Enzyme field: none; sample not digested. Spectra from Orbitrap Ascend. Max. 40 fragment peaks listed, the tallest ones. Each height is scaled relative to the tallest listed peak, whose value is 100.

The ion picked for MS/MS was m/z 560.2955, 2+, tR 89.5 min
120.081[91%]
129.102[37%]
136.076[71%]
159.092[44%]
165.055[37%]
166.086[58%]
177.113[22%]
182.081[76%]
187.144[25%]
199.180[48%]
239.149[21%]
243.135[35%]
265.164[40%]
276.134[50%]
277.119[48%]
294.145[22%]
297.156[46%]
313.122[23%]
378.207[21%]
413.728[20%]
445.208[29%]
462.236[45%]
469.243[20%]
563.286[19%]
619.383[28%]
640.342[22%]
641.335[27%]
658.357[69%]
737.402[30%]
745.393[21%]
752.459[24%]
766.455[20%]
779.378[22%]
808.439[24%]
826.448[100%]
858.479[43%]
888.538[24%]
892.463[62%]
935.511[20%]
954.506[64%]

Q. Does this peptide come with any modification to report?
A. Negative.

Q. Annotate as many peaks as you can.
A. 166.09 = y1 | 294.15 = y2 | 462.24 = y4 | 563.29 = y5 | 658.36 = b5 | 378.21 = b6++ | 826.45 = b7 | 413.73 = b7++ | 954.51 = b8 | 276.13 = y2-H2O | 277.12 = y2-NH3 | 445.21 = y4-NH3 | 640.34 = b5-H2O | 641.34 = b5-NH3 | 737.40 = b6-H2O | 808.44 = b7-H2O | 469.24 = b8-NH3++ | 243.14 = int. LE | 297.16 = int. PAQ | 120.08 = immonium F | 159.09 = immonium W

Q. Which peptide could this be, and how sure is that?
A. WKLETPAQF
Confidence: 98%
Next best: n/a